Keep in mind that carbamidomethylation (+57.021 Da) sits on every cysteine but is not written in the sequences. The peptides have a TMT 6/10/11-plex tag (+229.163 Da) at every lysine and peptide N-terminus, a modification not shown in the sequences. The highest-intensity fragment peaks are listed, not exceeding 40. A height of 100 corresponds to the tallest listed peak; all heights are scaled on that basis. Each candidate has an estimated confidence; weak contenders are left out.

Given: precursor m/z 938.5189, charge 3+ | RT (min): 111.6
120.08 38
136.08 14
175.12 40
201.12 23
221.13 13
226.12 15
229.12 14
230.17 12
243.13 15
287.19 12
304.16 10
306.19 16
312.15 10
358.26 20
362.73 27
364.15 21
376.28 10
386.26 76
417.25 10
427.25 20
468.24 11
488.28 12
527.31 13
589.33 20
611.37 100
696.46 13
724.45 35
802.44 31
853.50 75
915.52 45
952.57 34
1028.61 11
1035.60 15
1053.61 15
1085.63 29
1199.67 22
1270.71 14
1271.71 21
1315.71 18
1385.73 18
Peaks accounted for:
- 175.12: y1
- 304.16: y2
- 417.25: y3
- 488.28: y4
- 589.33: y5
- 802.44: y7
- 915.52: y8
- 1028.61: y9
- 1085.63: y10
- 1199.67: y11
- 1270.71: y12
- 1385.73: y13
- 287.19: b1
- 386.26: b2
- 611.37: b4
- 724.45: b5
- 853.50: b6
- 952.57: b7
- 1053.61: b8
- 1315.71: b10
- 1035.60: b8-H2O
- 358.26: a2
- 696.46: a5
- 201.12: int(VT)
- 226.12: int(PQ)
- 229.12: int(EV)
- 243.13: int(IE)
- 364.15: int(TFD)
- 468.24: int(PQIE)
- 120.08: F immonium
- 230.17: cleaved tag
- 1271.71: y12 isotope
Matches:
  GVPQIEVTFDIDANGILNVTALER	probable, 90%
Chemical formula: C122[13C]4H206N31[15N]O40
Monoisotopic mass: 2812.5174 Da
Precursor mass error: +6.2 ppm
Intensity explained: 87%
Bond coverage: 20 of 23
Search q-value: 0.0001
From protein: Heat shock 70 kDa protein cognate 4 (Hsc70-4, P11147)
Organism: Drosophila melanogaster
Observed mass: 2812.535 Da

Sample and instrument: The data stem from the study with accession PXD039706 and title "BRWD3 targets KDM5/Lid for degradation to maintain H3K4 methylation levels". Source organism: Drosophila melanogaster. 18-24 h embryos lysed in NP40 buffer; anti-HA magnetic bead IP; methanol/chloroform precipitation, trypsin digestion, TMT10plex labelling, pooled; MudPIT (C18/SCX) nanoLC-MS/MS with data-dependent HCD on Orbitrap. Sample conditions: material: embryos; time: 18-24 h after egg laying; extract: anti-HA immunoprecipitation; mixed conditions: BRWD3-HA IP and Oregon-R control IP, 3 replicates each. The digest was prepared with trypsin. Acquisition details: instrument Orbitrap Fusion, fragmentation HCD.